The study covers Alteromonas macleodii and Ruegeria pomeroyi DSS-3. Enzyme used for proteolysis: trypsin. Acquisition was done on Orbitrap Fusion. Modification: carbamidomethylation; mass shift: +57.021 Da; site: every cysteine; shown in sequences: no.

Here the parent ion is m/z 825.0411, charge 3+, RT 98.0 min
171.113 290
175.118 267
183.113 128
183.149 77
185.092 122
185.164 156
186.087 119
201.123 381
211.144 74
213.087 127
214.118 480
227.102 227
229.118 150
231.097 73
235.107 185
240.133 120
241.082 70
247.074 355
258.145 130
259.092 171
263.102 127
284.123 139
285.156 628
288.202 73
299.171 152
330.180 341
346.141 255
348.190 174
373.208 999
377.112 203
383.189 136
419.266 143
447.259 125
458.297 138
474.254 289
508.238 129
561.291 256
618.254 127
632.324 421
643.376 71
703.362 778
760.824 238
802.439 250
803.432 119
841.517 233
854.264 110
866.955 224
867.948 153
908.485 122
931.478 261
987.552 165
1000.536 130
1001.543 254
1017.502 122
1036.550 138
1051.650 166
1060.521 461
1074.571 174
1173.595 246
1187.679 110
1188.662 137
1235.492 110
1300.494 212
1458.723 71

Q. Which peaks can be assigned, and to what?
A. 171.11 [int. VA] | 183.11 [b2-H2O] | 201.12 [b2] | 213.09 [int. TE-H2O] | 227.10 [int. PE] | 229.12 [y4-NH3^2] | 231.10 [int. TE] | 235.11 [int. SF] | 241.08 [int. EE-H2O] | 258.15 [y2-H2O] | 259.09 [int. EE] | 330.18 [b3-H2O] | 348.19 [b3] | 373.21 [y3] | 377.11 [int. GGM(+15.99)D] | 419.27 [a4] | 447.26 [b4] | 474.25 [y4] | 561.29 [y5] | 632.32 [y6] | 703.36 [y7] | 931.48 [y9] | 1060.52 [y10] | 1173.60 [y11]

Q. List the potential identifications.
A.
1) ISFVCSTEGGM(+15.99)DIEEVAASTPEK [99%]

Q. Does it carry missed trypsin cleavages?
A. The peptide contains none.

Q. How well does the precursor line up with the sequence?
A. The theoretical m/z is 825.0418, which gives an error of -0.9 ppm.

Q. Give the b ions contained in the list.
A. b2, b3 and b4.

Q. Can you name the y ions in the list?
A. y3, y4, y5, y6, y7, y9, y10 and y11.